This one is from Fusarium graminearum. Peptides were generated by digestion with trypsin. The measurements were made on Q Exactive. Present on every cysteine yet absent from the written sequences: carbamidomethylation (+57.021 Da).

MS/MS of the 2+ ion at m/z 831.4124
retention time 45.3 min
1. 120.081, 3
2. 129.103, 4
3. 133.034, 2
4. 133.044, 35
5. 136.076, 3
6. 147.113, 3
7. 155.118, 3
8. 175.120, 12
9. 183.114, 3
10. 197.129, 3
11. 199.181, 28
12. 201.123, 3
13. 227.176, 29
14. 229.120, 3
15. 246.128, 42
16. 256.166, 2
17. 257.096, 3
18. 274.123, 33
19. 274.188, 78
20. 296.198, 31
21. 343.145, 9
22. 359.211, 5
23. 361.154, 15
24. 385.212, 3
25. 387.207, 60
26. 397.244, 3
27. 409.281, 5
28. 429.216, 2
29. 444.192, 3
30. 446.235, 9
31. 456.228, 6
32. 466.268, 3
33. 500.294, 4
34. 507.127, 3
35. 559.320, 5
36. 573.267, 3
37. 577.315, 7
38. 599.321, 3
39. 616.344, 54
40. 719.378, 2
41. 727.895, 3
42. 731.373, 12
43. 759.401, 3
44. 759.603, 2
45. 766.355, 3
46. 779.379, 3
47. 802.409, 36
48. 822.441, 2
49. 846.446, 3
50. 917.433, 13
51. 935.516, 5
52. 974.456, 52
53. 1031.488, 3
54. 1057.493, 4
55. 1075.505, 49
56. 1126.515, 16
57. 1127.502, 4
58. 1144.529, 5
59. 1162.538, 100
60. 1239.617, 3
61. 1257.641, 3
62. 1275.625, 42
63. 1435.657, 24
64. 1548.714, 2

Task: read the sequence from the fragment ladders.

The precursor ion at m/z 831.4124 carries charge 2+, so its neutral mass is 1660.810 Da.

y series read C-terminus first; origin at water plus a proton (19.018):
y1 175.120: +156.102 = R
y2 274.188: +99.068 = V
y4 446.235: +172.047 = a gap consistent with D + G
y5 559.320: +113.085 = L/I
y6 616.344: +57.024 = G
y7 731.373: +115.029 = D
y8 802.409: +71.036 = A
y9 917.433: +115.024 = D
y10 974.456: +57.023 = G
y11 1075.505: +101.049 = T
y12 1162.538: +87.033 = S
y13 1275.625: +113.087 = L/I
y14 1435.657: +160.032 = C(+57.02)
The whole peptide (MH+) lies 226.16 above the last y ion, matching perhaps L/I + L/I

b series from the N-terminal end, starting value H+ (1.007):
b2 227.176: +226.169 = perhaps L/I + L/I
b3 387.207: +160.031 = C(+57.02)
b4 500.294: +113.087 = L/I

Putting the steps together: (226.169 Da)CLSTGDADGL(172.047 Da)VR. This is not a full sequence. L = Leu or Ile.

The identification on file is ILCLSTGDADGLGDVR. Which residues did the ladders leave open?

Gap 226.169 -> IL (226.168)
Gap 172.047 -> GD (172.048)
Its calculated mass is 1660.809 Da, and the precursor gives 1660.810.

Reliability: 0.99
Fragment assignments: immonium C(cam) (133.044) | y1 (175.120) | internal LS-H2O (183.114) | a2 (199.181) | internal LS (201.123) | b2 (227.176) | internal LC-CO (246.128) | internal LC (274.123) | y2 (274.188) | internal CLS-H2O (343.145) | a3 (359.211) | internal CLS (361.154) | internal LGDV (385.212) | b3 (387.207) | y4 (446.235) | b4 (500.294) | y5 (559.320) | y6-NH3 (599.321) | y6 (616.344) | y7 (731.373) | y15-NH3++ (766.355) | y8 (802.409) | y9 (917.433) | y10 (974.456) | y11-H2O (1057.493) | y11 (1075.505) | y12-H2O (1144.529) | y12 (1162.538) | y13 (1275.625) | y14 (1435.657)